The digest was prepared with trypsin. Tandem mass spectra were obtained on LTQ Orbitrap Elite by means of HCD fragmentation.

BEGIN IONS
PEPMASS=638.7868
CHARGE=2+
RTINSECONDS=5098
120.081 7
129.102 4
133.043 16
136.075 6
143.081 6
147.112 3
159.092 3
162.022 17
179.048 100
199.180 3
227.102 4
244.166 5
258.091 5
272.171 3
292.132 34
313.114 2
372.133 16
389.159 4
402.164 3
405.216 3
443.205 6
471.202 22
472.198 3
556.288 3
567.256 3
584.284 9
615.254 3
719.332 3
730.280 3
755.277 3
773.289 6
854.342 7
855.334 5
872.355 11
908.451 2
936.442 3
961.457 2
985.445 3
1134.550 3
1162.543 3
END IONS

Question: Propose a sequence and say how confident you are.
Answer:
- AADGSPC[Carbamidomethyl]NVLLC[Carbamidomethyl] (99%)

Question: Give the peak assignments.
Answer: 179.048 y1; 292.132 y2; 405.216 y3; 143.081 b2; 402.164 b5; 773.289 b8; 872.355 b9; 985.445 b10; 755.277 b8-H2O; 854.342 b9-H2O; 855.334 b9-NH3; 258.091 internal-PC[Carbamidomethyl]; 372.133 internal-PC[Carbamidomethyl]N; 471.202 internal-PC[Carbamidomethyl]NV; 584.284 internal-PC[Carbamidomethyl]NVL; 133.043 immonium C(cam)

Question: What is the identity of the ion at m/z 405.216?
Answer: The peak at m/z 405.216 comes from y3, that is, the last 3 residues (LLC), charge 1+.

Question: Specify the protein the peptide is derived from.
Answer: Lymphocyte antigen 6 complex locus protein G6f (LY6G6F, Q5SQ64), residues 135 to 146.

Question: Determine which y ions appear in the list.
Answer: y1, y2 and y3.